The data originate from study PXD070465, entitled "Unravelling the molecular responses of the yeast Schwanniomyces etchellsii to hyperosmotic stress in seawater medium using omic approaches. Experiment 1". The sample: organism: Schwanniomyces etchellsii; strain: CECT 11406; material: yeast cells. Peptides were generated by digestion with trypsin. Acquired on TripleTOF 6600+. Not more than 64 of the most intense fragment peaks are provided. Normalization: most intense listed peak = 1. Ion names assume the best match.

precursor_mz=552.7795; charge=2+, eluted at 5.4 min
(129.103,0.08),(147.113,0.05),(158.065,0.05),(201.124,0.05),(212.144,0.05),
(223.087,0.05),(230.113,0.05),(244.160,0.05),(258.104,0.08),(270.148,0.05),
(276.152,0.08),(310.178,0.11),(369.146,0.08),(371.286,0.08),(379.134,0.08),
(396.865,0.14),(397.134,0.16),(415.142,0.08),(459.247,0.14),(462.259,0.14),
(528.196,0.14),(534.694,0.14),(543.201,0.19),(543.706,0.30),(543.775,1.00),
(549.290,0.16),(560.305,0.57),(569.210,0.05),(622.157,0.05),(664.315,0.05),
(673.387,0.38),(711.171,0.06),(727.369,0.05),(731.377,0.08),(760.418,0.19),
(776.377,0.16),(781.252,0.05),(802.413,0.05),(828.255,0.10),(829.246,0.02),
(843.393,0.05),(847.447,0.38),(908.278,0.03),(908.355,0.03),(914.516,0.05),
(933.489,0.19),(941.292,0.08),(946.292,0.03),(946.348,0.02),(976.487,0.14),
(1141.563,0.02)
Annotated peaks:
147.113  y1+
459.247  y4+
560.305  y5+
673.387  y6+
760.418  y7+
847.447  y8+
976.487  y9+
258.104  b2+
129.103  y1-H2O+
415.142  b4-NH3+
843.393  b8-H2O+
230.113  a2+
543.775  p-H2O++
201.124  int(SI)
Potential peptides:
- QESSITTNPK | very strong, 99%
Mods: none; Elemental formula: C45H77N13O19; Calculated monoisotopic mass: 1103.5459 Da; Precursor mass error: -1.3 ppm; Matched intensity: 50%; Bond coverage: 7 of 9; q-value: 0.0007; Neutral mass: 1103.544 Da; Order not shown by the fragments: T7-P9